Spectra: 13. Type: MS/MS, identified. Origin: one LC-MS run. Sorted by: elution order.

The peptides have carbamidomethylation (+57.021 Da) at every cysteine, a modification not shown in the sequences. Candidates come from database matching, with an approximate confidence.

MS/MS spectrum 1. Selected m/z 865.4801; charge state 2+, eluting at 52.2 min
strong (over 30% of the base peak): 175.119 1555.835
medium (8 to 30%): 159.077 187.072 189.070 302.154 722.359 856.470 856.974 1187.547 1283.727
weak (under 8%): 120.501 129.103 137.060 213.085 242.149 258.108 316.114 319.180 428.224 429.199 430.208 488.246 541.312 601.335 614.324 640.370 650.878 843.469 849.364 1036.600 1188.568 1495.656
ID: GMLQPLIVRPHPTDR [90%]
Calculated monoisotopic mass: 1728.9457 Da
Matched intensity: 66%
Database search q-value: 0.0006
Protein match: ParB-like partition protein (Pden_0007, A1AXY0)
Taxon: Paracoccus denitrificans
Fragment ions: 175.119: y1+ | 1555.835: b14+ | 856.974: parent-NH3++ | 1283.727: y11-NH3+ | 302.154: b3+ | 856.470: parent-H2O++ | 722.359: y6+ | 189.070: b2+ | 242.149: internal-LQ | 430.208: b4+ | 488.246: y4+ | 650.878: y11++

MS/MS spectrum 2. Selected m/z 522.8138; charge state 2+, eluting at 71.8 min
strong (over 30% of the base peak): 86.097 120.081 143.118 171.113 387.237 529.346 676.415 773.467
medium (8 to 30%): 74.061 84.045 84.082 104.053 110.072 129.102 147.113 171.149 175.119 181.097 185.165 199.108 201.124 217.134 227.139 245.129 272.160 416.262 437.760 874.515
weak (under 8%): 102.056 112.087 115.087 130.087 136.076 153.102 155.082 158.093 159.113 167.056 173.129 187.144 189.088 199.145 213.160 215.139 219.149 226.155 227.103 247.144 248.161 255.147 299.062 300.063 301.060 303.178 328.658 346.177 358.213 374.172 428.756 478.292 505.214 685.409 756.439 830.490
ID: AVTPFLLQR [99%]
Calculated monoisotopic mass: 1043.6128 Da
Matched intensity: 76%
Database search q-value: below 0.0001
Protein match: Pseudouridine-5'-phosphate glycosidase (psuG, A1B316)
Taxon: Paracoccus denitrificans
Fragment ions: 171.113: b2+ | 143.118: a2+ | 773.467: y6+ | 86.097: L/I immonium | 387.237: y6++ | 676.415: y5+ | 120.081: F immonium | 529.346: y4+ | 175.119: y1+ | 874.515: y7+ | 217.134: internal-PF-CO | 416.262: y3+ | 74.061: T immonium | 245.129: internal-PF | 272.160: b3+ | 437.760: y7++ | 199.108: internal-TP | 84.045: Q-NH3 immonium | 201.124: internal-VT | 181.097: internal-TP-H2O | 428.756: y7-H2O++ | 358.213: internal-PFL | 303.178: y2+ | 153.102: b2-H2O+ | 346.177: internal-TPF | 478.292: y8-H2O++ | 173.129: internal-VT-CO | 158.093: y1-NH3+ | 756.439: y6-NH3+ | 112.087: R-NH3 immonium

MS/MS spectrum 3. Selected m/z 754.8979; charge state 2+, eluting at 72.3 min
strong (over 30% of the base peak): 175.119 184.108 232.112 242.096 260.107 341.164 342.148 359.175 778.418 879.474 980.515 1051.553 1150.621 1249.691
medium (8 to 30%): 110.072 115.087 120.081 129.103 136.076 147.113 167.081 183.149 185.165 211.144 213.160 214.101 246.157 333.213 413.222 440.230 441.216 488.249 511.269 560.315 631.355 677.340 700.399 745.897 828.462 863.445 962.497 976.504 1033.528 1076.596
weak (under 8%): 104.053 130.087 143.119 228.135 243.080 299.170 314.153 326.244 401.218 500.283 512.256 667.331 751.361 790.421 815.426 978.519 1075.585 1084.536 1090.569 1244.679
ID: QMVVATTFASNIAR [99%]
Calculated monoisotopic mass: 1507.7817 Da
Matched intensity: 65%
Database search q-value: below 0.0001
Protein match: Beta-lactamase domain protein (Pden_2228, A1B476)
Taxon: Paracoccus denitrificans
Fragment ions: 1051.553: y10+ | 1150.621: y11+ | 359.175: b3+ | 260.107: b2+ | 980.515: y9+ | 342.148: b3-NH3+ | 232.112: a2+ | 1249.691: y12+ | 242.096: b2-H2O+ | 341.164: b3-H2O+ | 879.474: y8+ | 175.119: y1+ | 778.418: y7+ | 745.897: parent-H2O++ | 441.216: b4-NH3+ | 962.497: y9-H2O+ | 631.355: y6+ | 560.315: y5+ | 120.081: F immonium | 511.269: b5-H2O+ | 246.157: y2+ | 243.080: b2-NH3+ | 512.256: b5-NH3+ | 228.135: internal-NI | 104.053: M immonium | 299.170: internal-NIA

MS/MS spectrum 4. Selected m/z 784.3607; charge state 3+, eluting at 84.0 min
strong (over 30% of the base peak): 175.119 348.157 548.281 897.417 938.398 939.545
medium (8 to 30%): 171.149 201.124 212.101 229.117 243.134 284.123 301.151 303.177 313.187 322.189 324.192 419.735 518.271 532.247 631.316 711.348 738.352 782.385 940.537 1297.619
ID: IDWSQGAEADPNGIDAYPEFR [90%]
Calculated monoisotopic mass: 2350.0502 Da
Matched intensity: 43%
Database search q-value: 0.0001
Protein match: Putative peptidyl-prolyl cis-trans isomerase (Pden_2133, A1B3Y1)
Taxon: Paracoccus denitrificans
Fragment ions: 897.417: y7+ | 548.281: y4+ | 175.119: y1+ | 322.189: y2+ | 782.385: y6+ | 201.124: a2+ | 284.123: internal-ADP | 711.348: y5+ | 229.117: b2+

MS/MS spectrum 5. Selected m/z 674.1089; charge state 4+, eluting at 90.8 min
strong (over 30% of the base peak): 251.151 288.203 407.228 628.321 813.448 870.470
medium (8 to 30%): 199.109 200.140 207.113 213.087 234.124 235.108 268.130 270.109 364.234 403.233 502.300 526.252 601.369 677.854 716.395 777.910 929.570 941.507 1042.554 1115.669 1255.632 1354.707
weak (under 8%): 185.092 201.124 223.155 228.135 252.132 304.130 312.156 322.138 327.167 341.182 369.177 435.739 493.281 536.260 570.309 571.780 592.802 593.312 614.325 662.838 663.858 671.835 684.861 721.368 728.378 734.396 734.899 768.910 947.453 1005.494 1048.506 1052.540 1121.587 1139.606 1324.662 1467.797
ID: LHLEGKDYDLAVLSPTAGPDVVDIR [99%]
Calculated monoisotopic mass: 2692.4072 Da
Matched intensity: 77%
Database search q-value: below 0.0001
Protein match: Citrate synthase (Pden_3716, A1B8D9)
Taxon: Paracoccus denitrificans
Fragment ions: 288.203: y2+ | 813.448: y7+ | 870.470: y8+ | 251.151: b2+ | 628.321: b11++ | 407.228: y7++ | 601.369: y5+ | 677.854: b12++ | 716.395: y6+ | 941.507: y9+ | 502.300: y4+ | 270.109: internal-GPD | 213.087: internal-PD | 777.910: b14++ | 403.233: y3+ | 364.234: b3+ | 1255.632: b11+ | 526.252: internal-PDVVD | 199.109: internal-PT | 1042.554: y10+ | 1354.707: b12+ | 570.309: y11++ | 536.260: b9++ | 592.802: b10++ | 185.092: internal-SP | 734.899: b13++ isotope | 223.155: a2+ | 201.124: internal-LS | 734.396: b13++ | 435.739: y8++ | 312.156: internal-PDV | 369.177: internal-GPDV | 493.281: b4+ | 768.910: b14-H2O++ | 1467.797: b13+ | 1139.606: y11+ | 327.167: internal-PTAG | 1121.587: y11-H2O+

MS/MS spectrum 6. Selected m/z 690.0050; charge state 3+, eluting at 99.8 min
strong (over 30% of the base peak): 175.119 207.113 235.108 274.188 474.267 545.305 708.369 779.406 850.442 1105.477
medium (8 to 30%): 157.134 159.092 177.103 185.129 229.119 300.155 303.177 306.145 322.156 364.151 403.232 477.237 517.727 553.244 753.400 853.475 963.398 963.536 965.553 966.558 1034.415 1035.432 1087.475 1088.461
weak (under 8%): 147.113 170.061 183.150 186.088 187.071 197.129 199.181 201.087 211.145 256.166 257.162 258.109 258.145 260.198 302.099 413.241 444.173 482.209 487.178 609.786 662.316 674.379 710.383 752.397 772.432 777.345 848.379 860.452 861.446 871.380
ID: YAELGQDADAAIAAYAAEVR [99%]
Calculated monoisotopic mass: 2066.9909 Da
Matched intensity: 74%
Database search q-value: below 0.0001
Protein match: 3-methyl-2-oxobutanoate hydroxymethyltransferase (panB, A1B2L0)
Taxon: Paracoccus denitrificans
Fragment ions: 850.442: y8+ | 708.369: y6+ | 779.406: y7+ | 545.305: y5+ | 1105.477: b11+ | 474.267: y4+ | 274.188: y2+ | 235.108: b2+ | 207.113: a2+ | 175.119: y1+ | 364.151: b3+ | 300.155: internal-ELG | 185.129: internal-AI | 963.536: y9+ | 963.398: b9+ | 403.232: y3+ | 229.119: internal-EV | 157.134: internal-AI-CO | 306.145: internal-AAY | 1087.475: b11-H2O+ | 477.237: b4+ | 1088.461: b11-NH3+ | 201.087: internal-AE | 187.071: internal-DA | 257.162: y2-NH3+ | 302.099: internal-DAD | 258.109: internal-ADA | 256.166: internal-AAI | 777.345: b7+ | 662.316: b6+ | 848.379: b8+ | 186.088: internal-GQ

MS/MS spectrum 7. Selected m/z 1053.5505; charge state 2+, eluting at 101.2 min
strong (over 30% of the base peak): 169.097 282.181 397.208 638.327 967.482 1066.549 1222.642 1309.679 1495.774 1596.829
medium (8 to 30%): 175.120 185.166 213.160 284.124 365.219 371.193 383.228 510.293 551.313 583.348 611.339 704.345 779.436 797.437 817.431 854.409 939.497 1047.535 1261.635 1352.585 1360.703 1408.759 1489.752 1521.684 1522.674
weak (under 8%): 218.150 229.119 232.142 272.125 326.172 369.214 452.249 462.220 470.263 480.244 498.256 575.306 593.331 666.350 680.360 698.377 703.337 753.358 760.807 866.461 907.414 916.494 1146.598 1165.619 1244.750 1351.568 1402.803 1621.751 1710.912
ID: IDPALTSVSGVVLTDSGTAFR [90%]
Calculated monoisotopic mass: 2105.1004 Da
Matched intensity: 71%
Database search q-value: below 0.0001
Protein match: Cell shape-determining protein MreC (Pden_4033, A1B9A5)
Taxon: Paracoccus denitrificans
Fragment ions: 1309.679: y13+ | 1596.829: y16+ | 1495.774: y15+ | 1066.549: y10+ | 169.097: internal-PA | 1222.642: y12+ | 967.482: y9+ | 397.208: b4+ | 282.181: internal-PAL | 638.327: y6+ | 383.228: internal-PALT | 1408.759: y14+ | 854.409: y8+ | 284.124: internal-DPA | 185.166: internal-VL-CO | 510.293: b5+ | 213.160: internal-VL | 175.120: y1+ | 611.339: b6+ | 797.437: b8+ | 939.497: y19++ | 583.348: a6+ | 779.436: b8-H2O+ | 369.214: a4+ | 470.263: internal-PALTS | 753.358: y7+ | 229.119: b2+ | 698.377: b7+ | 1165.619: y11+ | 680.360: b7-H2O+ | 326.172: b3+ | 593.331: b6-H2O+ | 866.461: b9-H2O+

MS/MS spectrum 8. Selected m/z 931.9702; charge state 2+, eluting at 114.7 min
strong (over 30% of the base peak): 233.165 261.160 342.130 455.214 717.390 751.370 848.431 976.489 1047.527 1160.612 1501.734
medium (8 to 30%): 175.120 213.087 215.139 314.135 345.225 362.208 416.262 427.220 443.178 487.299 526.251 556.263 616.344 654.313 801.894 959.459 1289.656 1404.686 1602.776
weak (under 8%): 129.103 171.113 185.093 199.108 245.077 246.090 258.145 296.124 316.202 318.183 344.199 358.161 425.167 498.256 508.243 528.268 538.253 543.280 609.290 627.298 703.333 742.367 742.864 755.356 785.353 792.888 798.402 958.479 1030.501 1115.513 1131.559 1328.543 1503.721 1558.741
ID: FITPDELAQMTEAAGLR [99%]
Calculated monoisotopic mass: 1861.9244 Da
Matched intensity: 91%
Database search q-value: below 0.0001
Protein match: Ubiquinone biosynthesis O-methyltransferase (ubiG, A1B582)
Taxon: Paracoccus denitrificans
Fragment ions: 1501.734: y14+ | 1047.527: y10+ | 233.165: a2+ | 261.160: b2+ | 976.489: y9+ | 342.130: internal-PDE | 848.431: y8+ | 717.390: y7+ | 1160.612: y11+ | 751.370: y14++ | 455.214: internal-PDEL | 213.087: internal-PD | 362.208: b3+ | 1602.776: y15+ | 487.299: y5+ | 1289.656: y12+ | 801.894: y15++ | 1404.686: y13+ | 345.225: y3+ | 526.251: internal-PDELA | 443.178: internal-TPDE | 616.344: y6+ | 314.135: internal-TPD | 175.120: y1+ | 416.262: y4+ | 654.313: internal-PDELAQ | 959.459: y9-NH3+ | 427.220: internal-ITPD | 215.139: internal-IT | 958.479: y9-H2O+ | 792.888: y15-H2O++ | 171.113: internal-GL | 1030.501: y10-NH3+ | 358.161: internal-DEL | 742.864: y14-NH3++ | 185.093: internal-PD-CO | 245.077: internal-DE | 742.367: y14-H2O++ | 199.108: internal-TP | 703.333: b6+ | 296.124: internal-TPD-H2O | 344.199: b3-H2O+ | 798.402: b7-H2O+

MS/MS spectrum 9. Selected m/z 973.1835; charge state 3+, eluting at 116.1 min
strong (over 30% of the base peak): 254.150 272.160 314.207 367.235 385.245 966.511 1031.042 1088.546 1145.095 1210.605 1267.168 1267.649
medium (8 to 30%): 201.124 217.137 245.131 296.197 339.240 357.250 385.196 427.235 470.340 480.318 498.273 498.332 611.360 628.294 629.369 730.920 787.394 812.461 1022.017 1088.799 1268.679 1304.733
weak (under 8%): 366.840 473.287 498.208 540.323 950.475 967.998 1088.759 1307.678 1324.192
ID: ALSILMIDEPMAGDRPQPGLPLELNAR [90%]
Calculated monoisotopic mass: 2916.5201 Da
Matched intensity: 85%
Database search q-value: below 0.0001
Protein match: Transcriptional regulator, AraC family with amidase-like domain (Pden_2953, A1B693)
Taxon: Paracoccus denitrificans
Fragment ions: 966.511: y18++ | 1145.095: y21++ | 367.235: b4-H2O+ | 1088.546: y20++ | 1210.605: y22++ | 1267.649: b12-H2O+ | 254.150: b3-H2O+ | 272.160: b3+ | 385.245: b4+ | 1031.042: y19++ | 1267.168: y23++ | 314.207: internal-LSI | 498.332: b5+ | 730.920: y13++ | 480.318: b5-H2O+ | 201.124: internal-LS | 629.369: b6+ | 611.360: b6-H2O+ | 357.250: a4+ | 812.461: y7+ | 245.131: internal-LM | 296.197: internal-LSI-H2O | 1304.733: y12+ | 217.137: internal-LM-CO | 1022.017: y19-H2O++ | 473.287: y4+ | 540.323: y10++

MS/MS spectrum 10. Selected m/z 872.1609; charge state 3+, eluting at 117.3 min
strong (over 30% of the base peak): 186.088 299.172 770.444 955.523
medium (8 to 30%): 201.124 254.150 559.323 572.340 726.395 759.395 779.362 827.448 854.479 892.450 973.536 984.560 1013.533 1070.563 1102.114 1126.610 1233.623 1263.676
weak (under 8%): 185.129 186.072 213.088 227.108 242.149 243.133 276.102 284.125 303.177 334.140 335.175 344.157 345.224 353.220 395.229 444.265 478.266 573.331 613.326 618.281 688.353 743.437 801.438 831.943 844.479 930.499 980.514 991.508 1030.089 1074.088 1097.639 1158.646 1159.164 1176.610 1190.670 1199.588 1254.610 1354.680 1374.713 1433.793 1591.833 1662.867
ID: GQLLGSIGLIASIQHLGADPTPSQLK [90%]
Calculated monoisotopic mass: 2613.4490 Da
Matched intensity: 49%
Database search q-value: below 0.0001
Protein match: Transcriptional regulator, IclR family (Pden_3479, A1B7Q5)
Taxon: Paracoccus denitrificans
Fragment ions: 186.088: b2+ | 299.172: b3+ | 770.444: y7+ | 572.340: y5+ | 1013.533: y10+ | 1102.114: y22++ | 201.124: internal-SI | 973.536: y19++ | 1263.676: y12+ | 1126.610: y11+ | 1158.646: y23++ | 1591.833: y15+ | 831.943: y16++ | 213.088: internal-DP | 395.229: b4-NH3+ | 242.149: internal-QL | 1374.713: y13-NH3+ | 185.129: internal-IA | 284.125: internal-ADP | 1030.089: y20++ | 1662.867: y16+
Probable co-eluting peptide: FADVNAIDIELDTEDPDAIVDAVR, charge 3, m/z 872.76; its peaks: 334.140: b3+ | 345.224: y3+ | 559.323: y5+ | 743.437: y7+ | 955.523: y9+ | 1199.588: y11+

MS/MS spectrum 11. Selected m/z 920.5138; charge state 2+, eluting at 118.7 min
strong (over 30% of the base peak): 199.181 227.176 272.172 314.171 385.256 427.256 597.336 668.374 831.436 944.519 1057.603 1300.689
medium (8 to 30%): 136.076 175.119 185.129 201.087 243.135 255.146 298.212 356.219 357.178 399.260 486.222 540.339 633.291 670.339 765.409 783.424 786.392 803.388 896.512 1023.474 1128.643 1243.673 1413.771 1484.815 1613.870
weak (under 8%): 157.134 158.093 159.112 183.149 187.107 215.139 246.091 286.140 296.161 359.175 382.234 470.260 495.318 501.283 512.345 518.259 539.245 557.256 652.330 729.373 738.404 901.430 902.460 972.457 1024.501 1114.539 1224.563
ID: LIEALGDALLYAPDIPR [99%]
Calculated monoisotopic mass: 1839.0142 Da
Matched intensity: 84%
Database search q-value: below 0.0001
Protein match: Replication protein, putative (Pden_2912, A1B652)
Taxon: Paracoccus denitrificans
Fragment ions: 1300.689: y12+ | 831.436: y7+ | 597.336: y5+ | 944.519: y8+ | 668.374: y6+ | 199.181: a2+ | 227.176: b2+ | 385.256: y3+ | 272.172: y2+ | 427.256: b4+ | 1057.603: y9+ | 314.171: internal-IEA | 356.219: b3+ | 1413.771: y13+ | 1128.643: y10+ | 175.119: y1+ | 783.424: b8+ | 1484.815: y14+ | 896.512: b9+ | 136.076: Y immonium | 357.178: internal-ALGD | 243.135: internal-IE | 201.087: internal-EA | 298.212: internal-ALL | 255.146: y2-NH3+ | 185.129: internal-AL | 399.260: a4+ | 765.409: b8-H2O+ | 540.339: b5+ | 296.161: internal-IEA-H2O | 286.140: internal-LGD | 512.345: a5+ | 157.134: internal-AL-CO | 158.093: y1-NH3+ | 215.139: internal-IE-CO

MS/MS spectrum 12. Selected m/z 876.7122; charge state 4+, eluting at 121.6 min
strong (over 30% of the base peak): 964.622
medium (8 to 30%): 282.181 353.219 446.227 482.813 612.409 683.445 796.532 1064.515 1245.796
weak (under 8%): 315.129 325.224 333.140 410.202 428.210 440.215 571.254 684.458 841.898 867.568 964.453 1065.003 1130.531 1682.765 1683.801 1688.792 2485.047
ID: LSSSAPEYDRPWTPTPAAAEMPALPAIAPIAALK [90%]
Calculated monoisotopic mass: 3502.8170 Da
Matched intensity: 86%
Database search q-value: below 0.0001
Protein match: Phosphoribosylformylglycinamidine synthase subunit PurL (purL, A1B943)
Taxon: Paracoccus denitrificans
Fragment ions: 964.622: y10+ | 482.813: y10++ | 612.409: y6+ | 282.181: internal-PAL | 683.445: y7+ | 1245.796: y13+ | 796.532: y8+ | 353.219: internal-ALPA | 446.227: b5+ | 1064.515: b20++ | 964.453: b18++ | 440.215: internal-PAAAE | 1688.792: b15+ | 867.568: y9+ | 333.140: internal-SSSA | 571.254: internal-PAAAEM | 428.210: b5-H2O+

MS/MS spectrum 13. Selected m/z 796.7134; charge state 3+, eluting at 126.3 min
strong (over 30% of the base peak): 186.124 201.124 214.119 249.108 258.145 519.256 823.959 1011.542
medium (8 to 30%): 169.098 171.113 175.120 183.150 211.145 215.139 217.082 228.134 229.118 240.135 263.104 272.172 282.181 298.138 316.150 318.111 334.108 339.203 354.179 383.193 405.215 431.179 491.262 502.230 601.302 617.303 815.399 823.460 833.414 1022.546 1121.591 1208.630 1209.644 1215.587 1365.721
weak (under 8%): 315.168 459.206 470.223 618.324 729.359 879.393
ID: NVTGFVQSPLGDYAFDTVDLTE [90%]
Calculated monoisotopic mass: 2387.1169 Da
Matched intensity: 66%
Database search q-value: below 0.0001
Protein match: Extracellular solute-binding protein, family 5 (Pden_1671, A1B2M4)
Taxon: Paracoccus denitrificans
Fragment ions: 249.108: y2+ | 186.124: a2+ | 214.119: b2+ | 519.256: b5+ | 258.145: internal-VTG | 201.124: internal-VT | 383.193: internal-PLGD | 405.215: internal-VTGF | 833.414: b8+ | 316.150: internal-DTV | 240.135: internal-VTG-H2O | 502.230: b5-NH3+ | 431.179: internal-DTVD | 211.145: internal-PL | 229.118: internal-DL | 1215.587: b12+ | 491.262: a5+ | 263.104: internal-FD | 215.139: internal-LT | 601.302: b6-NH3+ | 171.113: internal-LG | 354.179: b4-H2O+ | 298.138: b3-NH3+ | 815.399: b8-H2O+ | 217.082: internal-DT | 228.134: internal-VQ | 183.150: internal-PL-CO | 315.168: b3+ | 459.206: y4-H2O+ | 729.359: b7-NH3+ | 618.324: b6+

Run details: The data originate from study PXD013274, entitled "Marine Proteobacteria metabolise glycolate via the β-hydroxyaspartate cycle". Source species: Paracoccus denitrificans PD1222. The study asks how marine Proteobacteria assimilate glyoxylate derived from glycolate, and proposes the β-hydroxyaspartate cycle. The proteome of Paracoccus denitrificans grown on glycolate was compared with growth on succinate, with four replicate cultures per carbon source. Sample conditions: strain: PD1222; material: cells; time: mid-exponential phase; extract: SDS lysate, tryptic peptides (SP3). Proteolysis: trypsin. Data acquired on Q Exactive.